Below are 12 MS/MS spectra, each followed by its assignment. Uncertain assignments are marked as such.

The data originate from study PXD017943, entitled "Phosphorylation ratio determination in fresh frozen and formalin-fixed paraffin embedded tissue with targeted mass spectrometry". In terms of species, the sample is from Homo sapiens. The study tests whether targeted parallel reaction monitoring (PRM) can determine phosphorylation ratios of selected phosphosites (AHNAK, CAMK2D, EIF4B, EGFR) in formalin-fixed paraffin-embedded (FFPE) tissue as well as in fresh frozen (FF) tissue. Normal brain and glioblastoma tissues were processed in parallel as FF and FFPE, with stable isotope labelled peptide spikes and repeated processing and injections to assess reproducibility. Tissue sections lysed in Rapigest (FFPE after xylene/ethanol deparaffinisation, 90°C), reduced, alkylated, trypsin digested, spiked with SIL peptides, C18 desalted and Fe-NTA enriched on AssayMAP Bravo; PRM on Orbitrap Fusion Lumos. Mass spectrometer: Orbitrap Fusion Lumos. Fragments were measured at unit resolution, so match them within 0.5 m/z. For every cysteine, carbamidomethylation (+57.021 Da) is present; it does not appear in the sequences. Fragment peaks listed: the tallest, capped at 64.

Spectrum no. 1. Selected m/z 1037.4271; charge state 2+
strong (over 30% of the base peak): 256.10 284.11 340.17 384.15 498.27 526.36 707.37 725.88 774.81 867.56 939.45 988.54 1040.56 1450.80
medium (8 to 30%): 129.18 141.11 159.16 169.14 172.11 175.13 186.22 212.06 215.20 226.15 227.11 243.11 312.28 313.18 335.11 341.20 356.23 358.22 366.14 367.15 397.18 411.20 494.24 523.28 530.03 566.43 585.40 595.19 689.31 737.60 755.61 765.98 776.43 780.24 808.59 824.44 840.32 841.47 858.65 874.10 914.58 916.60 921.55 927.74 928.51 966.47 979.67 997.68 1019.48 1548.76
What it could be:
1) GGGAPWPGGAQTYS[Phospho]PSSTCR, probability 95%
Annotation: 175.13 = y1; 335.11 = y2; 523.28 = y4; 707.37 = y6; 874.10 = y7; 1548.76 = y14; 774.81 = y14 2+; 916.60 = y16 2+; 172.11 = b3; 243.11 = b4; 340.17 = b5; 526.36 = b6; 737.60 = b9; 808.59 = b10; 776.43 = y7-H3PO4; 939.45 = y8-H3PO4; 1040.56 = y9-H3PO4; 1450.80 = y14-H3PO4; 725.88 = y14-H3PO4 2+; 765.98 = y14-H2O 2+; 867.56 = y16-H3PO4 2+; 215.20 = a4; 312.28 = a5; 498.27 = a6; 595.19 = a7; 1019.48 = b12-H2O or y8-H2O; 988.54 = p-H3PO4 2+; 159.16 = imm. W

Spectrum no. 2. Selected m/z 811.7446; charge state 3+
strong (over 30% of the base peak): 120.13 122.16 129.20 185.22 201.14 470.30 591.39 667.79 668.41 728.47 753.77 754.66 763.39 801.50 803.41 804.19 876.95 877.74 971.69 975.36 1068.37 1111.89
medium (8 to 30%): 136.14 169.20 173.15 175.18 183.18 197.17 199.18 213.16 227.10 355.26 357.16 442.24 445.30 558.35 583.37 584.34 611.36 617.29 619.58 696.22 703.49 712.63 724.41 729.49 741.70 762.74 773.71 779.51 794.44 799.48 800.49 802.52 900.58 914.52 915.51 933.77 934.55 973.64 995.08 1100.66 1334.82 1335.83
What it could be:
1) ISGET[Phospho]IFVTAPHEATAGIIGVNR, probability 75%
2) IS[Phospho]GETIFVTAPHEATAGIIGVNR, probability 20%
Annotation (first sequence): 175.18 = y1; 445.30 = y4; 558.35 = y5; 728.47 = y7; 799.48 = y8; 900.58 = y9; 971.69 = y10; 1100.66 = y11; 619.58 = y12 2+; 1334.82 = y13; 703.49 = y14 2+; 753.77 = y15 2+; 803.41 = y16 2+; 876.95 = y17 2+; 933.77 = y18 2+; 201.14 = b2; 995.08 = b19 2+; 794.44 = y16-H2O 2+; 975.36 = y19-H3PO4 2+; 1068.37 = y21-H3PO4 2+; 1111.89 = y22-H3PO4 2+; 183.18 = b2-H2O; 470.30 = b5-H3PO4; 583.37 = b6-H3PO4; 173.15 = a2; 667.79 = y13 2+ or b12 2+; 779.51 = p-H3PO4 3+; 120.13 = imm. F; 1335.83 = y13 13C

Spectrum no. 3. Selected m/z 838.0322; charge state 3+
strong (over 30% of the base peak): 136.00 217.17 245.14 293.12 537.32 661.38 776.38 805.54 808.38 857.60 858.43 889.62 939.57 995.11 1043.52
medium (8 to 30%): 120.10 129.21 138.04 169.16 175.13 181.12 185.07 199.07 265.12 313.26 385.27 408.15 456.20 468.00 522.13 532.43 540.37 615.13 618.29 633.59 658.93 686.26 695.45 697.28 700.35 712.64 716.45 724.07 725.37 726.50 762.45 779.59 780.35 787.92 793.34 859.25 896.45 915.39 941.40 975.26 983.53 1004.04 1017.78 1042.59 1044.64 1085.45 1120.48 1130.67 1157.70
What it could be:
1) DEYEYVS[Phospho]DDGELKIDEFPIR, probability 99%
Annotation: 175.13 = y1; 385.27 = y3; 532.43 = y4; 661.38 = y5; 776.38 = y6; 889.62 = y7; 1017.78 = y8; 1130.67 = y9; 658.93 = y11 2+; 716.45 = y12 2+; 857.60 = y14 2+; 245.14 = b2; 408.15 = b3; 537.32 = b4; 700.35 = b5; 808.38 = y14-H3PO4 2+; 939.57 = y16-H3PO4 2+; 1004.04 = y17-H3PO4 2+; 983.53 = b8-H3PO4; 1120.48 = b19-H3PO4 2+; 217.17 = a2; 805.54 = p-H3PO4 3+; 120.10 = imm. F; 136.00 = imm. Y

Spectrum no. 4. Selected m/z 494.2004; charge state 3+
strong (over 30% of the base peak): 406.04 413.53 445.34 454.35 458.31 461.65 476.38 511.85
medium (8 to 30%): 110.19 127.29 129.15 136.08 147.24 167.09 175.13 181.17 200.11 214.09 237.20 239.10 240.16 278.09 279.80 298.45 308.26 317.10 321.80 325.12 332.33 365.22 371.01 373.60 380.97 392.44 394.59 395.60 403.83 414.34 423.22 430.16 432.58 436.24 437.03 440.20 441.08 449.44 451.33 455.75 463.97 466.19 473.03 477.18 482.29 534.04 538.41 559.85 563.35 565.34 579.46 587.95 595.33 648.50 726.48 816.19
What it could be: no peptide assigned

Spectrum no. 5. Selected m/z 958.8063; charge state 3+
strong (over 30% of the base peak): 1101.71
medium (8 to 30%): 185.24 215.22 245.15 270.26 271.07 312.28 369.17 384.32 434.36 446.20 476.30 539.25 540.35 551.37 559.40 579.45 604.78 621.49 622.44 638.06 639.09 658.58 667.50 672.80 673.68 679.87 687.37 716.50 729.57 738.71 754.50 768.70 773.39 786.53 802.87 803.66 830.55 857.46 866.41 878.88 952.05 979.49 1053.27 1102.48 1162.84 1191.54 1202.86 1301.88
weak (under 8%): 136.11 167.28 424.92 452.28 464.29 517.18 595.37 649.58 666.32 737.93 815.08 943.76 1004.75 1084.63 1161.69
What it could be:
1) NS[Phospho]SLPSEQHGDDLIVTPFAQVLASLR, probability 60%
2) NSS[Phospho]LPSEQHGDDLIVTPFAQVLASLR, probability 35%
Annotation (first sequence): 446.20 = y4; 559.40 = y5; 658.58 = y6; 786.53 = y7; 857.46 = y8; 1004.75 = y9; 1101.71 = y10; 1202.86 = y11; 369.17 = b3; 579.45 = b5; 666.32 = b6; 270.26 = y2-H2O; 1084.63 = y10-NH3; 271.07 = b3-H3PO4; 384.32 = b4-H3PO4; 464.29 = b4-H2O; 738.71 = b14-H3PO4 2+; 551.37 = y10 2+ or a5; 1301.88 = y12 or b25-H3PO4 2+

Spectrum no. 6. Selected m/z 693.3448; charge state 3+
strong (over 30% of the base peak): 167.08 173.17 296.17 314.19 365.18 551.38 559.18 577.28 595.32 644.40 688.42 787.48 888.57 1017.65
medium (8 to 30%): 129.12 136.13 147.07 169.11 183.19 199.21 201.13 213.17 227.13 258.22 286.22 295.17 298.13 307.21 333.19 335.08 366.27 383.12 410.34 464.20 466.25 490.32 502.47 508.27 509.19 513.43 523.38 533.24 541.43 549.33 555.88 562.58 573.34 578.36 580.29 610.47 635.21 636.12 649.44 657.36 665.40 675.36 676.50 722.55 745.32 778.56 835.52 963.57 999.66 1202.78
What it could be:
1) LSLGGIS[Phospho]PAGQETVDANLQK, probability 95%
Annotation: 147.07 = y1; 502.47 = y4; 573.34 = y5; 688.42 = y6; 787.48 = y7; 888.57 = y8; 1017.65 = y9; 1202.78 = y11; 201.13 = b2; 314.19 = b3; 541.43 = b6; 129.12 = y1-H2O; 258.22 = y2-NH3; 183.19 = b2-H2O; 296.17 = b3-H2O; 410.34 = b5-H2O; 523.38 = b6-H2O; 610.47 = b7-H3PO4; 778.56 = b9-H3PO4; 835.52 = b10-H3PO4; 963.57 = b11-H3PO4; 173.17 = a2; 286.22 = a3; 513.43 = a6

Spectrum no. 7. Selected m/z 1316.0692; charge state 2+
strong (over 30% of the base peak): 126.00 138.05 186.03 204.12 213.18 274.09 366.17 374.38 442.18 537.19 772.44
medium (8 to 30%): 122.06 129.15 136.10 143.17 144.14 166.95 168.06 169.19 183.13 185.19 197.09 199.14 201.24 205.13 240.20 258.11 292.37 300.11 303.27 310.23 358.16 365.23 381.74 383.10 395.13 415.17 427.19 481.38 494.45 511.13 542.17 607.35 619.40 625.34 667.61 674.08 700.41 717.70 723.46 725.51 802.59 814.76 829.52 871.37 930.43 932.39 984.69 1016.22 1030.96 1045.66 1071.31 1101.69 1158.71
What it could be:
1) LVTS[Phospho]LEDDFDEELDTEYYAVGK, probability 70%
2) LVT[Phospho]SLEDDFDEELDTEYYAVGK, probability 30%
Annotation (first sequence): 204.12 = y2; 303.27 = y3; 374.38 = y4; 537.19 = y5; 700.41 = y6; 829.52 = y7; 930.43 = y8; 1045.66 = y9; 1158.71 = y10; 213.18 = b2; 481.38 = b4; 723.46 = b6; 129.15 = y1-H2O; 186.03 = y2-H2O; 383.10 = b4-H3PO4; 625.34 = b6-H3PO4; 185.19 = a2; 136.10 = imm. Y

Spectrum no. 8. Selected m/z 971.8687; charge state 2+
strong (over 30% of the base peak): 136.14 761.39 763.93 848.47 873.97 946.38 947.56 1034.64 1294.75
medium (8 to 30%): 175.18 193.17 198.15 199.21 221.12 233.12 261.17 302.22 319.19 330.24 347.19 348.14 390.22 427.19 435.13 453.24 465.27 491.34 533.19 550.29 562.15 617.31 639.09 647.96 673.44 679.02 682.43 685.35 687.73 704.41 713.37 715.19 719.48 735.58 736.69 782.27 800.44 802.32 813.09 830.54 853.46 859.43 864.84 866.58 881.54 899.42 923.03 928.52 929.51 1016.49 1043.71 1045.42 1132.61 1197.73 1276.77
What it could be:
1) GYYS[Phospho]PYSVSGSGS[Phospho]TAGSR, probability 85%
2) GYYS[Phospho]PYSVSGSGST[Phospho]AGSR, probability 5%
Annotation (first sequence): 175.18 = y1; 319.19 = y3; 390.22 = y4; 491.34 = y5; 715.19 = y7; 802.32 = y8; 859.43 = y9; 946.38 = y10; 1045.42 = y11; 1132.61 = y12; 221.12 = b2; 302.22 = y3-NH3; 617.31 = y7-H3PO4; 704.41 = y8-H3PO4; 761.39 = y9-H3PO4; 848.47 = y10-H3PO4; 947.56 = y11-H3PO4; 1034.64 = y12-H3PO4; 1197.73 = y13-H3PO4; 1294.75 = y14-H3PO4; 453.24 = b4-H3PO4; 533.19 = b4-H2O; 550.29 = b5-H3PO4; 713.37 = b6-H3PO4; 800.44 = b7-H3PO4; 899.42 = b8-H3PO4; 193.17 = a2; 923.03 = p-H3PO4 2+; 136.14 = imm. Y

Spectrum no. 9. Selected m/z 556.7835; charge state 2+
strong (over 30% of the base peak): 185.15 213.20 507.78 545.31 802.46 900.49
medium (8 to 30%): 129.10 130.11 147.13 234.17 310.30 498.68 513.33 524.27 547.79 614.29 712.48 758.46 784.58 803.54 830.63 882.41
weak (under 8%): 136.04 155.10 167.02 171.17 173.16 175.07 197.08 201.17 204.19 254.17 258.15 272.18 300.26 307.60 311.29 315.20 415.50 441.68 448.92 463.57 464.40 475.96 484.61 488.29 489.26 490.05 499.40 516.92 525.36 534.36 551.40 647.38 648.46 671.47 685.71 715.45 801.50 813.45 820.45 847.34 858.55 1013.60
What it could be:
1) VLSTS[Phospho]PTISK, probability 98%
Annotation: 147.13 = y1; 234.17 = y2; 545.31 = y5; 712.48 = y6; 813.45 = y7; 900.49 = y8; 1013.60 = y9; 213.20 = b2; 300.26 = b3; 129.10 = y1-H2O; 614.29 = y6-H3PO4; 715.45 = y7-H3PO4; 802.46 = y8-H3PO4; 882.41 = y8-H2O; 647.38 = b6-H2O; 185.15 = a2; 272.18 = a3; 507.78 = p-H3PO4 2+; 547.79 = p-H2O 2+; 803.54 = y8-H3PO4 13C

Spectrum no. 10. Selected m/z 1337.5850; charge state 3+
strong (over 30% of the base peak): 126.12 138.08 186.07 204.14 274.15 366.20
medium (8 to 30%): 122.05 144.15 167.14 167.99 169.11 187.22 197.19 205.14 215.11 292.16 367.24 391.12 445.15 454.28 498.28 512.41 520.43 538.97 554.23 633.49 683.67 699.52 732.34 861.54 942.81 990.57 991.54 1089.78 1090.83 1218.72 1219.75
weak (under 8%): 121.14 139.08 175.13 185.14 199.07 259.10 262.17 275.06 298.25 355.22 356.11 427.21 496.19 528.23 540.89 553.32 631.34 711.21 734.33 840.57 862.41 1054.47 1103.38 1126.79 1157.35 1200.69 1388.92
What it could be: unknown

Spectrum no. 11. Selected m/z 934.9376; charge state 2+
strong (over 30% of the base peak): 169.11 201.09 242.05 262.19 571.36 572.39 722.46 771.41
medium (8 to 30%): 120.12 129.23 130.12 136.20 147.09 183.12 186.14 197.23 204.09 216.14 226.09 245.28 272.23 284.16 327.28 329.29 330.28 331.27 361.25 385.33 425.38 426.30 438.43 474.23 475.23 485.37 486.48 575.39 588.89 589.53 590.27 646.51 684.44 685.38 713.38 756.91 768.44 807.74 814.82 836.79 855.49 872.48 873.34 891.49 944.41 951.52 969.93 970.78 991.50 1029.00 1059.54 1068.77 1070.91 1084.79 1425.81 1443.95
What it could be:
1) GALSPGGFDDS[Phospho]TLPLVDK, probability 45%
2) GALSPGGFDDST[Phospho]LPLVDK, probability 35%
3) GALS[Phospho]PGGFDDSTLPLVDK, probability 15%
Annotation (first sequence): 147.09 = y1; 262.19 = y2; 361.25 = y3; 474.23 = y4; 571.36 = y5; 684.44 = y6; 722.46 = y13 2+; 129.23 = b2; 242.05 = b3; 329.29 = b4; 426.30 = b5; 768.44 = y7-NH3; 485.37 = y9-H3PO4 2+; 120.12 = imm. F; 572.39 = y5 13C

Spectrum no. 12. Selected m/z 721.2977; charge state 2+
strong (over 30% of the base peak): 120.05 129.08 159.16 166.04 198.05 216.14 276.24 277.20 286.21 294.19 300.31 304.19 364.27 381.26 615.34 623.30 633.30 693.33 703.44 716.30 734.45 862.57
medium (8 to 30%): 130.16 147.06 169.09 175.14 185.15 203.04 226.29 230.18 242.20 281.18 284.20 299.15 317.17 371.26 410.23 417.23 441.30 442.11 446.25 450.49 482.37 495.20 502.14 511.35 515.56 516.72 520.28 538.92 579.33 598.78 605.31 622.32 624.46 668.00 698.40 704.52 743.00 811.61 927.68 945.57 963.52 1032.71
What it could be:
1) SDTIS[Phospho]FTQTSQF, probability 55%
2) SDTISFT[Phospho]QTSQF, probability 35%
3) SDTISFTQT[Phospho]SQF, probability 5%
Annotation (first sequence): 166.04 = y1; 294.19 = y2; 381.26 = y3; 482.37 = y4; 203.04 = b2; 304.19 = b3; 417.23 = b4; 185.15 = b2-H2O; 286.21 = b3-H2O; 633.30 = b6-H3PO4; 734.45 = b7-H3PO4; 862.57 = b8-H3PO4; 963.52 = b9-H3PO4; 175.14 = a2; 276.24 = a3 or y2-H2O; 120.05 = imm. F